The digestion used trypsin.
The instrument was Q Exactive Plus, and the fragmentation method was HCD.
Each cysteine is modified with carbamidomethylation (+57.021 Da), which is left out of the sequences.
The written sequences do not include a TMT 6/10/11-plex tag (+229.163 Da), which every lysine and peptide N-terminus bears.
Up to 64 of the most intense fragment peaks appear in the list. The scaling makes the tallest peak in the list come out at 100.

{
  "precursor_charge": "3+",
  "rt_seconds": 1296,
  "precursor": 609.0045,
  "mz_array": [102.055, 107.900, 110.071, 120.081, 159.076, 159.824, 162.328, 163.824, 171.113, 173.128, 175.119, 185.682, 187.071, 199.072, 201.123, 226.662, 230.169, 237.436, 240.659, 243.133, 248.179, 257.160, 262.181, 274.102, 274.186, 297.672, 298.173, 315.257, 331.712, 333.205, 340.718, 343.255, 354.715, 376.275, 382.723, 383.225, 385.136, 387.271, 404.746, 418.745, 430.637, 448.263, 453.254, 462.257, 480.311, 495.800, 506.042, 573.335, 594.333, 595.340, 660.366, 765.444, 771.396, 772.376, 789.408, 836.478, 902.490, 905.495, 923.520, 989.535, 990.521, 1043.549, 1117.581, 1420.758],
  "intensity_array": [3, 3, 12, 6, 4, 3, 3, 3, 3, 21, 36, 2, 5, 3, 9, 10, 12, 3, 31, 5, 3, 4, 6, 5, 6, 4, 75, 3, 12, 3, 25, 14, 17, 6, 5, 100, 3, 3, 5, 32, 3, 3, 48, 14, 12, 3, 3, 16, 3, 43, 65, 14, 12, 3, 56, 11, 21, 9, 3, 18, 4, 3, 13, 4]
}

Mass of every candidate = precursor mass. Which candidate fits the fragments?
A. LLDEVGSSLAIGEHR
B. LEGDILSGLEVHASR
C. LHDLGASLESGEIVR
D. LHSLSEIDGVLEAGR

The answer is C. Matched fragment ions of the b and y series: 2 for A, 2 for B, 20 for C and 5 for D.

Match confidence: 0.99
Explained peaks:
Imm-E: 102.055
Imm-H: 110.071
internal AS: 159.076
internal LG: 171.113
internal SL-28: 173.128
y1: 175.119
internal GE: 187.071
internal SL: 201.123
cleaved tag: 230.169
b2^2: 240.659
internal LE: 243.133
y2-17: 257.160
internal ESG: 274.102
y2: 274.186
b3^2: 298.173
a1: 315.257
b1: 343.255
b4^2: 354.715
b5^2: 383.225
y3: 387.271
b6^2: 418.745
b7-18^2: 453.254
b7^2: 462.257
b2: 480.311
y5: 573.335
b3: 595.340
y6: 660.366
b5: 765.444
y7-18: 771.396
y7-17: 772.376
y7: 789.408
b6: 836.478
y8: 902.490
b7-18: 905.495
b7: 923.520
y11: 1117.581